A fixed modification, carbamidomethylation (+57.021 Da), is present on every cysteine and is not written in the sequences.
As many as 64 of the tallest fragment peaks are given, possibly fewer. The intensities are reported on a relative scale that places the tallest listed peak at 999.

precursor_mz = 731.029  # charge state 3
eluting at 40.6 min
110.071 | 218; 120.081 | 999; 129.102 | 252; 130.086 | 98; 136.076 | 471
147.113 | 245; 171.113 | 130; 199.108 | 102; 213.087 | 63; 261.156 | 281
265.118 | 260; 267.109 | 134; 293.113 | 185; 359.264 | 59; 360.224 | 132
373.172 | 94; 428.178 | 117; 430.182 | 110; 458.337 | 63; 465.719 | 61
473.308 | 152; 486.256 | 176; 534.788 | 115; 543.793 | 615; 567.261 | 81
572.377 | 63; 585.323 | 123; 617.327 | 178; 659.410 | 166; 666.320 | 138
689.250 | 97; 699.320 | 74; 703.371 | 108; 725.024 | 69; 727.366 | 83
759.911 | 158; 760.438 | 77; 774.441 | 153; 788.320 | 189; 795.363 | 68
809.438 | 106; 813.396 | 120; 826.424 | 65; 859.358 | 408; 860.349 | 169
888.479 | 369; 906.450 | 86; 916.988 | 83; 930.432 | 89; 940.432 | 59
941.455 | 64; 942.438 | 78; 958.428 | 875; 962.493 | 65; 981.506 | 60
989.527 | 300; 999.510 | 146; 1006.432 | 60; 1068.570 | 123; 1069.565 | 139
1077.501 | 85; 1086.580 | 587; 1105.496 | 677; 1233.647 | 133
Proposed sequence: YESGDHVAVFPTNDSVLVNK
Probability correct: 99%
Formula: C97H147N25O33
Theoretical neutral mass: 2190.0593 Da
Bonds covered: 15 of 19
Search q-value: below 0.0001
Precursor neutral mass: 2190.065 Da
Stretches of unproven order: Y1-E2, S3-H6
Assignments: 110.071 -> H immonium; 120.081 -> F immonium; 129.102 -> y1-H2O; 130.086 -> y1-NH3; 136.076 -> Y immonium; 147.113 -> y1; 171.113 -> int VA; 199.108 -> int PT; 261.156 -> y2; 265.118 -> a2; 293.113 -> b2; 360.224 -> y3; 428.178 -> int PTND; 430.182 -> b8^2+; 473.308 -> y4; 534.788 -> y10-H2O^2+; 543.793 -> y10^2+; 572.377 -> y5; 617.327 -> y11^2+; 659.410 -> y6; 689.250 -> b6; 725.024 -> prec-H2O^3+; 774.441 -> y7; 788.320 -> b7; 859.358 -> b8; 888.479 -> y8; 930.432 -> a9; 958.428 -> b9; 989.527 -> y9; 1068.570 -> y10-H2O; 1069.565 -> y10-H2O iso1; 1077.501 -> a10; 1086.580 -> y10; 1105.496 -> b10; 1233.647 -> y11

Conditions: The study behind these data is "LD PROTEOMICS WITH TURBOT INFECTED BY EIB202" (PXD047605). Sample from Scophthalmus maximus. Experimental condition: material: liver lipid droplets; time: 48 hours post-injection; treatment: PBS injection (control). The proteins underwent trypsin digestion. Which instrument and fragmentation? Q Exactive HF and HCD.